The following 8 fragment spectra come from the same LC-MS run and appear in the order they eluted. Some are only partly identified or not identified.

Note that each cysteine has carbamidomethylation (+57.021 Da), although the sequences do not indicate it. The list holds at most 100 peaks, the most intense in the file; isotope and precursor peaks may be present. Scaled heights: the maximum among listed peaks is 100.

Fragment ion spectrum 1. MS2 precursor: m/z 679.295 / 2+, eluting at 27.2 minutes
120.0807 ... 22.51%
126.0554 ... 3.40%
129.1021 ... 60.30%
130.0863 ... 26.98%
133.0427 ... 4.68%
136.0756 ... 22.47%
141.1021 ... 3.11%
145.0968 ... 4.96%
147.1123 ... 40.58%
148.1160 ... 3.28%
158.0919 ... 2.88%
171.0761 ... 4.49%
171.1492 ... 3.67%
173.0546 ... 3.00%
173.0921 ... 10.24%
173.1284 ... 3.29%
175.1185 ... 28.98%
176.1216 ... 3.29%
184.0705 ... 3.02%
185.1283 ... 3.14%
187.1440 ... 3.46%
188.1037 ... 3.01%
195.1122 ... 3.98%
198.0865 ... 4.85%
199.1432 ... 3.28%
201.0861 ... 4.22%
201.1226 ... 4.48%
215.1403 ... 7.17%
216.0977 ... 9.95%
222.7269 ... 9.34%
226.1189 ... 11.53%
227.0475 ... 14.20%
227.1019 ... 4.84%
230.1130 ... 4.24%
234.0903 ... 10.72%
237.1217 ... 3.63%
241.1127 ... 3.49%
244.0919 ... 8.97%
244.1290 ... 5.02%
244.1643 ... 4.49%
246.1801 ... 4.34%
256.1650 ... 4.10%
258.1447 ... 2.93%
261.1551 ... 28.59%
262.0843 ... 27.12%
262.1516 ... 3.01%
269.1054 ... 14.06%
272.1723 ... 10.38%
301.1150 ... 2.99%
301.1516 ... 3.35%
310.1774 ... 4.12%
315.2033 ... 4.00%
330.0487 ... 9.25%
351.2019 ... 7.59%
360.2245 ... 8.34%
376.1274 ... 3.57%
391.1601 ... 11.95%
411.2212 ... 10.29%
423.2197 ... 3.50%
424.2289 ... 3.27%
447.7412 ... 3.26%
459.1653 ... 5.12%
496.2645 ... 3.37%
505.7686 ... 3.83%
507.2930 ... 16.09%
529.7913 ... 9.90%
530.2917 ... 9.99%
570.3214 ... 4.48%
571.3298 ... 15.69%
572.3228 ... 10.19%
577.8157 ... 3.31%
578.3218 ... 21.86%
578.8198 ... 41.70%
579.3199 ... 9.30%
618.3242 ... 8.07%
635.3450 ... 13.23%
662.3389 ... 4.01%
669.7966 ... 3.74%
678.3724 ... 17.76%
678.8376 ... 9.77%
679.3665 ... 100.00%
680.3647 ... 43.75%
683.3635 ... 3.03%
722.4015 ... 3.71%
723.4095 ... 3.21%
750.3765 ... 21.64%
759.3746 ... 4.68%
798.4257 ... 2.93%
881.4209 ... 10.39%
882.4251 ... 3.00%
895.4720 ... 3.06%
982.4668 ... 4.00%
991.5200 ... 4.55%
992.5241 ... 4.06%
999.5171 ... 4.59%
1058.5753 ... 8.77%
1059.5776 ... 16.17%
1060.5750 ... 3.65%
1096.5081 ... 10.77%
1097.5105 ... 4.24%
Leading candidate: TCNTMN(deam)QFVNK (confident, 99%)
Molecular formula: C55H88N16O20S2
Fragment assignments:
- 120.0807: imm. F
- 129.1021: y(1)-H2O
- 130.0863: y(1)-NH3
- 133.0427: imm. C(cam)
- 147.1123: y(1)
- 148.1160: y(1)+i
- 234.0903: a(2)
- 244.1290: y(2)-NH3
- 261.1551: y(2)
- 262.0843: b(2)
- 360.2245: y(3)
- 376.1274: b(3)
- 391.1601: internal N(deam)QF
- 459.1653: b(4)-H2O
- 507.2930: y(4)
- 618.3242: y(5)-NH3
- 635.3450: y(5)
- 750.3765: y(6)
- 881.4209: y(7)
- 882.4251: y(7)+i
- 982.4668: y(8)
- 1096.5081: y(9)
- 1097.5105: y(9)+i

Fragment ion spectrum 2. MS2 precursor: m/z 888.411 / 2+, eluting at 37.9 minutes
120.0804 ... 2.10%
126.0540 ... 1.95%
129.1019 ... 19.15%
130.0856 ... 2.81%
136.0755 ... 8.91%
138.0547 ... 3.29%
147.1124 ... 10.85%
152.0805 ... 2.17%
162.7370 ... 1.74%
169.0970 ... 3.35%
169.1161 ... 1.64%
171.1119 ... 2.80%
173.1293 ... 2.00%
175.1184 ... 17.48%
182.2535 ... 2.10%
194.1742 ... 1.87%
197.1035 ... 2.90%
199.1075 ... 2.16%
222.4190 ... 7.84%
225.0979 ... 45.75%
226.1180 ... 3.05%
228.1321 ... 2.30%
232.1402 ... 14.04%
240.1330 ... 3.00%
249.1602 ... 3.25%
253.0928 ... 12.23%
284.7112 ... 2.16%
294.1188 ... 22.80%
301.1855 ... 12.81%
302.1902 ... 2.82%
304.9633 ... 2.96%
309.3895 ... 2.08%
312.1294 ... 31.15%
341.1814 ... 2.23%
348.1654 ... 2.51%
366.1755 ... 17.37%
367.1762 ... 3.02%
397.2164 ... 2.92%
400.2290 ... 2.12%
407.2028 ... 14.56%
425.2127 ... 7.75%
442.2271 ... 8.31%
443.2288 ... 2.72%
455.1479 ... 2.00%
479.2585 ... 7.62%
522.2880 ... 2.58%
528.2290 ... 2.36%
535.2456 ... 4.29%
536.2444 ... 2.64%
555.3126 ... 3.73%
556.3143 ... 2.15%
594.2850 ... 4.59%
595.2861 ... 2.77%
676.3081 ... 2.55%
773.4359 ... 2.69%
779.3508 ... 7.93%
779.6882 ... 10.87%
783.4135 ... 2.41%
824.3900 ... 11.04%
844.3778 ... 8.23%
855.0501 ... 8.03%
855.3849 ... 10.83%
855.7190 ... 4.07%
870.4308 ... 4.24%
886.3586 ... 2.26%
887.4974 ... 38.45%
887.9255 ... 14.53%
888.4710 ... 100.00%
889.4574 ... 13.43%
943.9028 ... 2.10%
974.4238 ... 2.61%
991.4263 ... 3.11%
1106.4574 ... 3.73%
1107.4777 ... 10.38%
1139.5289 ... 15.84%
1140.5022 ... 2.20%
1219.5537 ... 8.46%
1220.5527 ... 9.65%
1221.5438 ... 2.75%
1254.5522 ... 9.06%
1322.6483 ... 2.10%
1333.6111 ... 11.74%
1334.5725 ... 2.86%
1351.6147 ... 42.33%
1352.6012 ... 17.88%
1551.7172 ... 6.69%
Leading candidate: SHSLPN(deam)SLDYAQASER (probable, 90%)
Molecular formula: C74H114N22O29
Fragment assignments:
- 136.0755: imm. Y
- 175.1184: y(1)
- 197.1035: a(2)
- 225.0979: b(2)
- 294.1188: b(3)-H2O
- 312.1294: b(3)
- 397.2164: a(4)
- 407.2028: b(4)-H2O
- 425.2127: b(4)
- 528.2290: internal PN(deam)SLD
- 676.3081: y(12)^2
- 824.3900: y(7)
- 1139.5289: y(10)
- 1254.5522: y(11)
- 1334.5725: y(12)-NH3
- 1351.6147: y(12)
- 1551.7172: y(14)

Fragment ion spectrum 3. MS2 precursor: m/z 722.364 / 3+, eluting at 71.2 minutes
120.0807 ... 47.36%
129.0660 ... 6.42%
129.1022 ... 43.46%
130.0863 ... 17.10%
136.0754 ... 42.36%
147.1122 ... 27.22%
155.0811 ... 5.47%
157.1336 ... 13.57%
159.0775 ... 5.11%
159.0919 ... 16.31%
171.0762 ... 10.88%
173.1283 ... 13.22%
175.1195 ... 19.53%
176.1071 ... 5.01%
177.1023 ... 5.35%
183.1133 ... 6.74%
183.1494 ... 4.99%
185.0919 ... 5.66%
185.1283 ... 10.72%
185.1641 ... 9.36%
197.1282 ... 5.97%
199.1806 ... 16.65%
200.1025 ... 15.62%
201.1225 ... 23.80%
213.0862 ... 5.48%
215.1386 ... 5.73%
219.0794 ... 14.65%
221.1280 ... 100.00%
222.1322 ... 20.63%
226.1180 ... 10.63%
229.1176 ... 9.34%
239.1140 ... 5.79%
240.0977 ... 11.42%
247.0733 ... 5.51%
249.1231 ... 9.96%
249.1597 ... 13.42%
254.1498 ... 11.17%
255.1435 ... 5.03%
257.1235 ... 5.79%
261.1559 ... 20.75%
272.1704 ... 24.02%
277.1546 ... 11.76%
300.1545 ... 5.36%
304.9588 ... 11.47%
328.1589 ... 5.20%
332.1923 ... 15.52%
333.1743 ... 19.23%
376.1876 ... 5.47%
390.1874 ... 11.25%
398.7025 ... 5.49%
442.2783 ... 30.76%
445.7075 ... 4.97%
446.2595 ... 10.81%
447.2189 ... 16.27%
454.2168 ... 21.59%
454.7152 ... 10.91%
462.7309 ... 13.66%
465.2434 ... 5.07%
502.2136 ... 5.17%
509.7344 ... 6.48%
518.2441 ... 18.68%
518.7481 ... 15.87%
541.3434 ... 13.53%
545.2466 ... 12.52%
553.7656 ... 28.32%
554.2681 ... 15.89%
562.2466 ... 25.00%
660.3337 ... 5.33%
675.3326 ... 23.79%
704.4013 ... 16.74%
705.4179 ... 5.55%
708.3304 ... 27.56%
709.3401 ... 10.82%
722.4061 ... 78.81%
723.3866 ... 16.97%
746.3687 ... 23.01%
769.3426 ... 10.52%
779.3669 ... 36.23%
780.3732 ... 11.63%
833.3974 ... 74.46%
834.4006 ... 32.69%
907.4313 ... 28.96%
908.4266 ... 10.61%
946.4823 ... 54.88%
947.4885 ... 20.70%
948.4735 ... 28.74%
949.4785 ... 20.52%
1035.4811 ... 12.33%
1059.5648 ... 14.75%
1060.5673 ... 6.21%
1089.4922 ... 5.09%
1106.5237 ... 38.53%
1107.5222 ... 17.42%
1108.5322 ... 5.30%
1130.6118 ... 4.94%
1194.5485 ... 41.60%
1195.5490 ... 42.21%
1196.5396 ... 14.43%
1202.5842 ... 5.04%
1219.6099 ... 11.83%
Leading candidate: LVHN(deam)NEAQQAIISALDDANK (probable, 85%) or LVHNN(deam)EAQQAIISALDDANK (unlikely, 10%)
Same sequence; the site is what is uncertain.
Molecular formula: C91H149N27O34
Fragment assignments for the leading candidate:
- 129.1022: y(1)-H2O
- 130.0863: y(1)-NH3
- 147.1122: y(1)
- 157.1336: internal AI-CO
- 159.0775: internal SA
- 173.1283: internal IS-CO
- 183.1133: internal IS-H2O
- 185.1283: internal AI
- 185.1641: a(2)
- 200.1025: internal AQ
- 201.1225: internal IS
- 229.1176: internal LD
- 257.1235: internal QQ
- 261.1559: y(2)
- 300.1545: internal ALD
- 328.1589: internal AQQ
- 332.1923: y(3)
- 390.1874: b(7)^2
- 445.7075: b(8)-NH3^2
- 447.2189: y(4)
- 454.2168: b(8)^2
- 454.7152: b(8)^2+i
- 465.2434: b(4)
- 509.7344: b(9)-NH3^2
- 518.2441: b(9)^2
- 518.7481: b(9)^2+i
- 545.2466: b(10)-NH3^2
- 553.7656: b(10)^2
- 554.2681: b(10)^2+i
- 562.2466: y(5)
- 675.3326: y(6)
- 708.3304: b(6)
- 709.3401: b(6)+i
- 746.3687: y(7)
- 779.3669: b(7)
- 780.3732: b(7)+i
- 833.3974: y(8)
- 834.4006: y(8)+i
- 907.4313: b(8)
- 908.4266: b(8)+i
- 946.4823: y(9)
- 947.4885: y(9)+i
- 1035.4811: b(9)
- 1059.5648: y(10)
- 1060.5673: y(10)+i
- 1089.4922: b(10)-NH3
- 1106.5237: b(10)
- 1107.5222: b(10)+i
- 1108.5322: b(10)+2i
- 1130.6118: y(11)
- 1202.5842: b(11)-NH3
- 1219.6099: b(11)

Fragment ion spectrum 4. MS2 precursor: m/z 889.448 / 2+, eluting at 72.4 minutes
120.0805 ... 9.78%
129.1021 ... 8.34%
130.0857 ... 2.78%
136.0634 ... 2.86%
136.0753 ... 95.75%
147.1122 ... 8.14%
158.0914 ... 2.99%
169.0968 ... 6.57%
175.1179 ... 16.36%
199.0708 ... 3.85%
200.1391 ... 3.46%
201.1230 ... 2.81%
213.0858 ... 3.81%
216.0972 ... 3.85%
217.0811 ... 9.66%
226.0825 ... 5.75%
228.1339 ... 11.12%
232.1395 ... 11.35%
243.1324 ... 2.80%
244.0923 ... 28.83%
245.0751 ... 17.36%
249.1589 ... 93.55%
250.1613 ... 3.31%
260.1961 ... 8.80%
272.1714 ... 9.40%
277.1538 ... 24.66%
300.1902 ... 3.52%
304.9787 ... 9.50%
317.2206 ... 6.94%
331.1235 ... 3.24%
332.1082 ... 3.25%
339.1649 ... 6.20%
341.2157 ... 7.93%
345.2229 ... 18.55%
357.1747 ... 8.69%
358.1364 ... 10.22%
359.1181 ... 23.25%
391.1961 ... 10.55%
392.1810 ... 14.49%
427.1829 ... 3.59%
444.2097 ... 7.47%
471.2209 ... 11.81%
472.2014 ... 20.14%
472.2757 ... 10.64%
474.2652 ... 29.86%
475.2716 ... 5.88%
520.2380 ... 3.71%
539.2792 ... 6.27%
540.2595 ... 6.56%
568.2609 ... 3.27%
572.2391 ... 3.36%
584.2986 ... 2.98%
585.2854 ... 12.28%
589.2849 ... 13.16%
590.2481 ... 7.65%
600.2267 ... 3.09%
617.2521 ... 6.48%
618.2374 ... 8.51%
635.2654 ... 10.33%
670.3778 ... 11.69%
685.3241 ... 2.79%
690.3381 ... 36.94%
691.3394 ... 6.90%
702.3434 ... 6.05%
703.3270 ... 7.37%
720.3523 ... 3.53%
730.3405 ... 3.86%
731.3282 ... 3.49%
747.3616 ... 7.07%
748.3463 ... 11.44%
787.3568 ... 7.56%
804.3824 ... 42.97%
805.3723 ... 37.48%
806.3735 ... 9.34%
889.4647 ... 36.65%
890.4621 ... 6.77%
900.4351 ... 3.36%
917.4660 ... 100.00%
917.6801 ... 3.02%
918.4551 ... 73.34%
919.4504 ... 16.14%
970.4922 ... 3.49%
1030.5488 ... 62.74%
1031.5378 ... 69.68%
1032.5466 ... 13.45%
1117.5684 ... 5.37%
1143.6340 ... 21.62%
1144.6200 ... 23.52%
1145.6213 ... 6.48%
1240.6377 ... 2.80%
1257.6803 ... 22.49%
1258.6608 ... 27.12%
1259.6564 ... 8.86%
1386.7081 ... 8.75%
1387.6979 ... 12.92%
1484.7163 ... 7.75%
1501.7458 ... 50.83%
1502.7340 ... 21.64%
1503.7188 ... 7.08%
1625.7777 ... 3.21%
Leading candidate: YINEN(deam)LIINTDELGR (probable, 90%) or YIN(deam)ENLIINTDELGR (unlikely, 10%)
Same sequence; the site is what is uncertain.
Molecular formula: C77H124N20O28
Fragment assignments for the leading candidate:
- 136.0753: imm. Y
- 158.0914: y(1)-NH3
- 175.1179: y(1)
- 199.0708: internal TD-H2O
- 200.1391: internal IN-CO
- 216.0972: internal NT
- 217.0811: internal TD
- 226.0825: internal NE-H2O
- 228.1339: internal IN
- 232.1395: y(2)
- 243.1324: internal EL
- 244.0923: internal NE
- 245.0751: internal EN(deam)
- 249.1589: a(2)
- 250.1613: a(2)+i
- 277.1538: b(2)
- 331.1235: internal NTD
- 339.1649: internal INE-H2O
- 341.2157: internal IIN
- 345.2229: y(3)
- 357.1747: internal INE
- 359.1181: internal NEN(deam)
- 391.1961: b(3)
- 444.2097: internal INTD
- 472.2014: internal INEN(deam)
- 474.2652: y(4)
- 475.2716: y(4)+i
- 520.2380: b(4)
- 617.2521: b(5)-H2O
- 618.2374: b(5)-NH3
- 635.2654: b(5)
- 690.3381: y(6)
- 691.3394: y(6)+i
- 720.3523: a(6)
- 730.3405: b(6)-H2O
- 731.3282: b(6)-NH3
- 748.3463: b(6)
- 787.3568: y(7)-NH3
- 804.3824: y(7)
- 900.4351: y(8)-NH3
- 917.4660: y(8)
- 1030.5488: y(9)
- 1143.6340: y(10)
- 1240.6377: y(11)-H2O
- 1258.6608: y(11)
- 1259.6564: y(11)+i
- 1387.6979: y(12)
- 1484.7163: y(13)-NH3
- 1501.7458: y(13)

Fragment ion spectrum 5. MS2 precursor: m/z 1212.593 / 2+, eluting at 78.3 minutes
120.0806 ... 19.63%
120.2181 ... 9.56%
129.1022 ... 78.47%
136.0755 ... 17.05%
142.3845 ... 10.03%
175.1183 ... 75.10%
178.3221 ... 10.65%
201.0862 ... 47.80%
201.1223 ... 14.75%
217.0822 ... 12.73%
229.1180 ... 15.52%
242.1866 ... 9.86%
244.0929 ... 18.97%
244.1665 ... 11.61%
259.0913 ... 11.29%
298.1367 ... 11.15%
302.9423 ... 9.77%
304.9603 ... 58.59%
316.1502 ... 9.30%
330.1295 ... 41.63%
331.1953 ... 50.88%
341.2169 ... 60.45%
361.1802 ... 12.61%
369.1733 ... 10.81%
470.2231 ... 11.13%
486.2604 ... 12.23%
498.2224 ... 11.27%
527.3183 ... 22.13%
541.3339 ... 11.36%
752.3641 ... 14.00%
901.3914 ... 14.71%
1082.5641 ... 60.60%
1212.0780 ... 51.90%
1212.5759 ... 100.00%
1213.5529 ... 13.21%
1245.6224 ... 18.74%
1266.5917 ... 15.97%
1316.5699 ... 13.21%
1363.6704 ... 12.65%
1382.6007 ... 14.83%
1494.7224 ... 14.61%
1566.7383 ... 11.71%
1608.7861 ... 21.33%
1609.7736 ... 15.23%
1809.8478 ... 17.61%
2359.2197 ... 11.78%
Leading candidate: AEEVSVSLDFTYPSLEEPVPSK at M+1 (probable, 90%)
Molecular formula: C109H167N23O39
Fragment assignments:
- 120.0806: imm. F
- 129.1022: y(1)-H2O
- 136.0755: imm. Y
- 201.0862: b(2)
- 298.1367: internal EVS-H2O
- 316.1502: internal EVS
- 330.1295: b(3)
- 331.1953: y(3)
- 498.2224: b(5)-H2O
- 527.3183: y(5)
- 1082.5641: y(10)
- 1245.6224: y(11)
- 1608.7861: y(14)

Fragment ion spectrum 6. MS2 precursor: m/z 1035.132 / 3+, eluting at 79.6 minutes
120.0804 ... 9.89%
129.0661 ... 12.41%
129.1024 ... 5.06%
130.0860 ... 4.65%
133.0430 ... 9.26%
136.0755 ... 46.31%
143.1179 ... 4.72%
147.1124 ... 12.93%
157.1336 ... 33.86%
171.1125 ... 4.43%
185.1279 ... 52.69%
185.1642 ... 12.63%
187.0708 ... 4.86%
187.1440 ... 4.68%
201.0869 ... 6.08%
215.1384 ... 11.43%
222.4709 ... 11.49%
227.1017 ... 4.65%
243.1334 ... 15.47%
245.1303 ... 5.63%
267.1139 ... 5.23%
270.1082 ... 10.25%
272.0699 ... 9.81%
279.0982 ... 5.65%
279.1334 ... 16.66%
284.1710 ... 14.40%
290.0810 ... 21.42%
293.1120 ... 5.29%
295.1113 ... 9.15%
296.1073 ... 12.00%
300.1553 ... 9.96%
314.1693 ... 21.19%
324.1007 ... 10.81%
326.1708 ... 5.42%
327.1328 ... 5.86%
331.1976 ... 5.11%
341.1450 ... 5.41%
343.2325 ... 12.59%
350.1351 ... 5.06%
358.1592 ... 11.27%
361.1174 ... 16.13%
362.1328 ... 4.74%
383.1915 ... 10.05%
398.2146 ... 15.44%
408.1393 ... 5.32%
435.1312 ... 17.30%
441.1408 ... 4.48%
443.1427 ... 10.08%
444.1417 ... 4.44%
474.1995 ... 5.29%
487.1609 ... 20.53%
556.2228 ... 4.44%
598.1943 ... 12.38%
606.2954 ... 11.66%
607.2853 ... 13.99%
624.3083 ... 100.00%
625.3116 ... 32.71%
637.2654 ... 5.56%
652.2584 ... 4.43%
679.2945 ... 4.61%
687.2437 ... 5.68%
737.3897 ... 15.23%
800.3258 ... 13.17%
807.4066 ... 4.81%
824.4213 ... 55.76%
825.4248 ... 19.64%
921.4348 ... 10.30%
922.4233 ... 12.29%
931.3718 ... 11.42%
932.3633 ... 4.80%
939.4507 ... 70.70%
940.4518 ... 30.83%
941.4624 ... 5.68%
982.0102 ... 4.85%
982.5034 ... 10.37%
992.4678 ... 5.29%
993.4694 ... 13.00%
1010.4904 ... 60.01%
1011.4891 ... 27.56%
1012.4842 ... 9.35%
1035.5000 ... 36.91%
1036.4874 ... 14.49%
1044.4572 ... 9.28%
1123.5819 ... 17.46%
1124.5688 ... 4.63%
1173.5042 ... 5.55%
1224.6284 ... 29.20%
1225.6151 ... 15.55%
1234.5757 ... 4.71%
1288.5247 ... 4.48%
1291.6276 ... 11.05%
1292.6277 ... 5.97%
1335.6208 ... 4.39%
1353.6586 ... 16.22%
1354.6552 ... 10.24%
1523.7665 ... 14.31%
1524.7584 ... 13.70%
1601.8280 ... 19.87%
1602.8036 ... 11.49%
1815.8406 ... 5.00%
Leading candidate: LAECYYMLEDYEGLETLAN(deam)SLPENHK (confident, 99%)
Molecular formula: C136H203N31O48S2
Fragment assignments:
- 129.1024: y(1)-H2O
- 130.0860: y(1)-NH3
- 133.0430: imm. C(cam)
- 136.0755: imm. Y
- 143.1179: internal GL-CO
- 147.1124: y(1)
- 157.1336: a(2)
- 171.1125: internal GL
- 185.1279: b(2)
- 187.0708: internal EG
- 187.1440: internal TL-CO
- 201.0869: internal AE
- 215.1384: internal TL
- 227.1017: internal PE
- 243.1334: internal LE
- 245.1303: internal ML
- 267.1139: internal YM-CO
- 272.0699: internal EC-H2O
- 279.0982: internal DY
- 284.1710: y(2)
- 290.0810: internal EC
- 293.1120: internal YE
- 295.1113: internal YM
- 296.1073: internal CY-CO
- 300.1553: internal EGL
- 314.1693: b(3)
- 324.1007: internal CY
- 327.1328: internal YY
- 341.1450: internal PEN
- 350.1351: internal YEG
- 358.1592: internal LED
- 361.1174: internal AEC
- 398.2146: y(3)
- 408.1393: internal EDY
- 474.1995: b(4)
- 487.1609: internal CYY
- 606.2954: y(5)-H2O
- 607.2853: y(5)-NH3
- 624.3083: y(5)
- 625.3116: y(5)+i
- 637.2654: b(5)
- 737.3897: y(6)
- 800.3258: b(6)
- 807.4066: y(7)-NH3
- 824.4213: y(7)
- 825.4248: y(7)+i
- 921.4348: y(8)-H2O
- 922.4233: y(8)-NH3
- 931.3718: b(7)
- 939.4507: y(8)
- 940.4518: y(8)+i
- 941.4624: y(8)+2i
- 992.4678: y(9)-H2O
- 993.4694: y(9)-NH3
- 1010.4904: y(9)
- 1011.4891: y(9)+i
- 1012.4842: y(9)+2i
- 1044.4572: b(8)
- 1123.5819: y(10)
- 1173.5042: b(9)
- 1224.6284: y(11)
- 1288.5247: b(10)
- 1353.6586: y(12)
- 1354.6552: y(12)+i
- 1523.7665: y(14)
- 1524.7584: y(14)+i
- 1815.8406: y(16)

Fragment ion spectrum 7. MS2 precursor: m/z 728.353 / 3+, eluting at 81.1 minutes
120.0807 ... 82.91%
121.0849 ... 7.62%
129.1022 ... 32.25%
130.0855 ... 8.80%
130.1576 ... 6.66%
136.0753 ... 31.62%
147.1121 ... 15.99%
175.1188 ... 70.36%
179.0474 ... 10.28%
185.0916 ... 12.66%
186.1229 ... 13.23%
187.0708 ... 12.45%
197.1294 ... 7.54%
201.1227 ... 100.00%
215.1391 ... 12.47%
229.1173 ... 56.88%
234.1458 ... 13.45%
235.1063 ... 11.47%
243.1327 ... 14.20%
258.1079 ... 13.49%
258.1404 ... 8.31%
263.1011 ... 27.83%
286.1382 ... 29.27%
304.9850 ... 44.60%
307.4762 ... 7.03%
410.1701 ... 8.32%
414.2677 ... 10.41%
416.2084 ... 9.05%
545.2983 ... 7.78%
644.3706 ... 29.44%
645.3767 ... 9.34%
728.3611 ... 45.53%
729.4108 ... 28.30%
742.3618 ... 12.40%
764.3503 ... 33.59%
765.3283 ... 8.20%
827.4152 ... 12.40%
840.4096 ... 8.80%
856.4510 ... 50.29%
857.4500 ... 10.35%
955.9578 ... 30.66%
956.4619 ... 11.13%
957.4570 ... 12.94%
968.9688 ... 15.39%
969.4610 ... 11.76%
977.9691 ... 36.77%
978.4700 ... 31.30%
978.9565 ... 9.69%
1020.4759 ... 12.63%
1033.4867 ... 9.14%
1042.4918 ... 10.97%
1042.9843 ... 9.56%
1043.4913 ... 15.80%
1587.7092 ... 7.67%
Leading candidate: VEGAETLAYLIEPDVELQR plus a calcium ion in place of two protons (+37.947 Da), site not determined (possible, 40%)
Fragment assignments:
- 136.0753: imm. Y
- 175.1188: y(1)
- 187.0708: internal EG
- 197.1294: internal TL-H2O
- 201.1227: a(2)
- 215.1391: internal TL
- 229.1173: b(2)
- 235.1063: internal AY
- 243.1327: internal EL
- 258.1079: internal EGA
- 258.1404: a(3)
- 286.1382: b(3)
- 545.2983: y(4)
- 644.3706: y(5)
- 645.3767: y(5)+i
- 742.3618: y(12)^2
- 840.4096: y(14)-H2O^2
- 856.4510: y(7)
- 857.4500: y(7)+i
- 968.9688: y(17)-H2O^2
- 977.9691: y(17)^2
- 978.4700: y(17)^2+i
- 1033.4867: y(18)-H2O^2
- 1042.4918: y(18)^2
- 1042.9843: y(18)^2+i
- 1043.4913: y(18)^2+2i

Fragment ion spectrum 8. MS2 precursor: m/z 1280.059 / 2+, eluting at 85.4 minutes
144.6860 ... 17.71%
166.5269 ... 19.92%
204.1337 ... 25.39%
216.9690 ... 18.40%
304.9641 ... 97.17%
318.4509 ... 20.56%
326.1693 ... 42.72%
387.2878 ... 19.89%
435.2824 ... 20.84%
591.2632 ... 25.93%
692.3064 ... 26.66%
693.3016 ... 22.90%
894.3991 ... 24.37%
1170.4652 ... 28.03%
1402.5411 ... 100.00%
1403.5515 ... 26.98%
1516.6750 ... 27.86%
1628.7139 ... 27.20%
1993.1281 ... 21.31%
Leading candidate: VSSDPLDSELLTMTDMMTEEEGK at M+1 (probable, 90%)
Molecular formula: C104H172N24O44S3
Fragment assignments:
- 204.1337: y(2)
- 326.1693: internal DPL
- 591.2632: y(5)
- 692.3064: y(6)
- 1170.4652: y(10)
- 1402.5411: y(12)
- 1403.5515: y(12)+i
- 1628.7139: y(14)

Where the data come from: The sample under study is from Mus musculus. Recorded for this sample: material: male germ cells; time: round spermatids; fraction: fraction 1. The digesting enzyme was trypsin. Instrument = Q Exactive HF; fragmentation = HCD.